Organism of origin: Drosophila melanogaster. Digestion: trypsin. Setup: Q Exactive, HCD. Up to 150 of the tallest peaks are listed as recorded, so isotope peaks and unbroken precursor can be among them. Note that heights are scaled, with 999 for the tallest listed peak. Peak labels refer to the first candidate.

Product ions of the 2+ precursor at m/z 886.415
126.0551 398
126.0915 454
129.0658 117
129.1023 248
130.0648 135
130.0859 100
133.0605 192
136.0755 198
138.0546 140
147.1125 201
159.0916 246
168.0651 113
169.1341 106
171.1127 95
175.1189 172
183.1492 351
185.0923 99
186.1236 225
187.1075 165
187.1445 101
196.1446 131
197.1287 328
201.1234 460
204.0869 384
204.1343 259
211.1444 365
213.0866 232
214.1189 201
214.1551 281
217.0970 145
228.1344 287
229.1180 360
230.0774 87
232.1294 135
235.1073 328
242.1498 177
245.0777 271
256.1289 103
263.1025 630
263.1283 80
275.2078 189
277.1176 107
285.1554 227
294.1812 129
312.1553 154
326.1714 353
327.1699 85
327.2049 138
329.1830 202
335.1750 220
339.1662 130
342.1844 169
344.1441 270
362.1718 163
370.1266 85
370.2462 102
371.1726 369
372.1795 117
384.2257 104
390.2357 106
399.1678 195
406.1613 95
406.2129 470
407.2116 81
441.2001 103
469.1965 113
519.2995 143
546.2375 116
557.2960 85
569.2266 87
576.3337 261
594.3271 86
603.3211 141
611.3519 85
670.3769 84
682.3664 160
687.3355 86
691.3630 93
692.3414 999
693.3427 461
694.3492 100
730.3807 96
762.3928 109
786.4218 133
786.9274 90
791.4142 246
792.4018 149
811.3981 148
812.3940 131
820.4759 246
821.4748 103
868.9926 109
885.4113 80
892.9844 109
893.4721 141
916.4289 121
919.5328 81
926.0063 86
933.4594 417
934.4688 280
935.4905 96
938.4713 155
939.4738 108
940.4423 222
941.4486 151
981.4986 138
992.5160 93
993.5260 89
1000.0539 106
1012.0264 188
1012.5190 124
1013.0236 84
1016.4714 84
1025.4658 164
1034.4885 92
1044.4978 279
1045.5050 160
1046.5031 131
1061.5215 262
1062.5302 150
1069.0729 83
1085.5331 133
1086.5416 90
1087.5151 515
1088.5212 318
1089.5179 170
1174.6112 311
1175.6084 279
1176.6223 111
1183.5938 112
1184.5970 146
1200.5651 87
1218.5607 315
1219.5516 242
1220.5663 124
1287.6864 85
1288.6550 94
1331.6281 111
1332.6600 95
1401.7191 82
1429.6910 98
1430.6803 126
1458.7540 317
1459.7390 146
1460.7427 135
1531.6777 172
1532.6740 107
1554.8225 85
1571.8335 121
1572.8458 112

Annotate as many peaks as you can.
- 147.11: y1
- 204.13: y2
- 335.18: y3
- 406.21: y4
- 519.30: y5
- 682.37: y6
- 811.40: y7
- 940.44: y8
- 1087.52: y9
- 1218.56: y10
- 1331.63: y11
- 229.12: b2
- 344.14: b3
- 441.20: b4
- 129.10: y1-18
- 130.09: y1-17
- 186.12: y2-18
- 187.11: y2-17
- 1200.57: y10-18
- 201.12: a2
- 326.17: int(DPL)
- 342.18: int(PLM)
- 406.16: int(FEE)
- 569.23: int(FEEY)
- 136.08: immonium Y
- 812.39: y7 isotope
- 941.45: y8 isotope
- 1088.52: y9 isotope
- 1089.52: y9 2nd isotope

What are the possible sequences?
VEDPLMFEEYIAMGK
Match confidence: confident

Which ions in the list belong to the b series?
b2, b3 and b4.

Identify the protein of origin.
Larval serum protein 1 alpha chain (Lsp1alpha, P11995), residues 46 to 60.